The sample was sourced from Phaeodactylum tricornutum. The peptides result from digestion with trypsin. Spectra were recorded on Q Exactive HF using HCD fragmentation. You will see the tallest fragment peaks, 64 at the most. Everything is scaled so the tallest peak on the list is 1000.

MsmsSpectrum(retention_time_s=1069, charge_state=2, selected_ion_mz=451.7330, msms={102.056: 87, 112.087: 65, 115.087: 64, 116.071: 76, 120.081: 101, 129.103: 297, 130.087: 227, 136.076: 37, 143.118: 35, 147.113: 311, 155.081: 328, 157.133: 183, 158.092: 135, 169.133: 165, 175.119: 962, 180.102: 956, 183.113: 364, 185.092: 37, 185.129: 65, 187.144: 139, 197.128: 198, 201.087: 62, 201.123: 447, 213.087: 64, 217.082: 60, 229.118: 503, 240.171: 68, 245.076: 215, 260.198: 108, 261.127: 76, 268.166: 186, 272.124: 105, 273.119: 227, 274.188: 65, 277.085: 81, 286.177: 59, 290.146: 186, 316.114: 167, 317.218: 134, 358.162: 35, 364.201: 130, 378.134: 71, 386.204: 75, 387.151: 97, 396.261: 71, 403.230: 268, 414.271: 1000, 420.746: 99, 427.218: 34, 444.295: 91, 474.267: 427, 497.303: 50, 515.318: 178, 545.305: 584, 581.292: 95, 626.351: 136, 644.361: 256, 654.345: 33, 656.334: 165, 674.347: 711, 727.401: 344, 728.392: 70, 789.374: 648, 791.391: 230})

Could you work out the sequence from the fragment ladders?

The uncharged mass of the precursor at m/z 451.7330 (2+) is 901.451 Da.

The y series goes from the C-terminus, and its starting value is water plus a proton (19.018):
y1 175.119: +156.101 = R
y2 290.146: +115.027 = D
y3 403.230: +113.084 = L/I
y4 474.267: +71.037 = A
y5 545.305: +71.038 = A
y6 674.347: +129.042 = E
y7 789.374: +115.027 = D
Last y -> MH+ (whole peptide): 113.08 = L/I

We read the b series from the N-terminus, starting from a proton (1.007):
b2 229.118: +228.111 = possibly D + L/I, or E + V, or M + P
b3 358.162: +129.044 = E

matched_peptide = LDEAAIDR; calculated_mass = 901.451 Da. These steps cannot tell L from I.

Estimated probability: 99%
Peak labels:
- 102.056: imm. E
- 112.087: imm. R-NH3
- 158.092: y1-NH3
- 175.119: y1
- 201.123: a2
- 229.118: b2
- 272.124: internal-EAA
- 273.119: y2-NH3
- 290.146: y2
- 316.114: internal-DEA
- 358.162: b3
- 386.204: y3-NH3
- 387.151: internal-DEAA
- 403.230: y3
- 474.267: y4
- 545.305: y5
- 656.334: y6-H2O
- 674.347: y6
- 789.374: y7